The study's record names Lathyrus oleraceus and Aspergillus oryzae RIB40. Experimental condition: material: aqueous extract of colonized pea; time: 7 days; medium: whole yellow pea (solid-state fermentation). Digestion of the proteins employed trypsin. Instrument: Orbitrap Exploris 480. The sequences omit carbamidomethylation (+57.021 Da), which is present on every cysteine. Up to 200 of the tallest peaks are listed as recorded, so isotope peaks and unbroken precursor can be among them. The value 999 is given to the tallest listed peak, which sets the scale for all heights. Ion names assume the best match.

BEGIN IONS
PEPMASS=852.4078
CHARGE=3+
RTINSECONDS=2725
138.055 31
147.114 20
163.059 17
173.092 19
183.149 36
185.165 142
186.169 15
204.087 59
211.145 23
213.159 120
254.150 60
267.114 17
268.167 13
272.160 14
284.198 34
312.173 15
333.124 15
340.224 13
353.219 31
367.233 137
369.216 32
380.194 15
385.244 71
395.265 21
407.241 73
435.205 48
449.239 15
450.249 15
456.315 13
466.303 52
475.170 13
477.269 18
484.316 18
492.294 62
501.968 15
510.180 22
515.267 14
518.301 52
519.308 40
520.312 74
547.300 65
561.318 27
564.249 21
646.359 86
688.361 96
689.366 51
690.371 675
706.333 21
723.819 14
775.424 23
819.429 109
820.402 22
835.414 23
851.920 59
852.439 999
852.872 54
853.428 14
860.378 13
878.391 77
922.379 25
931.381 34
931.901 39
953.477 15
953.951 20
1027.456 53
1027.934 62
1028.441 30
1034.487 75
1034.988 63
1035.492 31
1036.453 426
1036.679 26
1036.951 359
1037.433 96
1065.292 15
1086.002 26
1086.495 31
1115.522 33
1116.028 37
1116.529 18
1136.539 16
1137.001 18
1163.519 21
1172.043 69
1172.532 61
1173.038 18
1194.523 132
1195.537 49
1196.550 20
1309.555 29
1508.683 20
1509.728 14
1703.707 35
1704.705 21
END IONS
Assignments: y1 at 147.114; y3 at 435.205; y4 at 564.249; y6 at 706.333; y10 at 1194.523; y11 at 1309.555; y12++ at 723.819; y14 at 1703.707; y16++ at 931.381; y18++ at 1036.453; y19++ at 1086.002; y20++ at 1136.539; y21++ at 1172.043; b2 at 213.159; b3 at 284.198; b4 at 385.244; b5 at 484.316; y16-H2O++ at 922.379; y18-H2O++ at 1027.456; y18-NH3++ at 1027.934; y21-NH3++ at 1163.519; b4-H2O at 367.233; b5-H2O at 466.303; a2 at 185.165; VAT-H2O internal at 254.150; PLG internal at 268.167; VAT internal at 272.160; ATVP internal at 369.216; PCHD internal at 510.180; a2 M+1 at 186.169; y18-NH3++ M+1 at 1028.441; y18++ M+1 at 1036.951; y19++ M+1 at 1086.495; y10 M+1 at 1195.537; y10 M+2 at 1196.550; y14 M+1 at 1704.705
Candidate sequences:
1. LVATVPLGTPCHDPNYNAAECQK 99%
Formula: C109H171N31O36S2
Share of listed intensity explained: 38%
Bond coverage: 13 of 22
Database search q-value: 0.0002
Organism: Aspergillus oryzae
Precursor neutral mass: 2554.202 Da
Stretches of unproven order: L1-V2, P6-L7, G8-T9, P10-C11, P14-N17, C21-Q22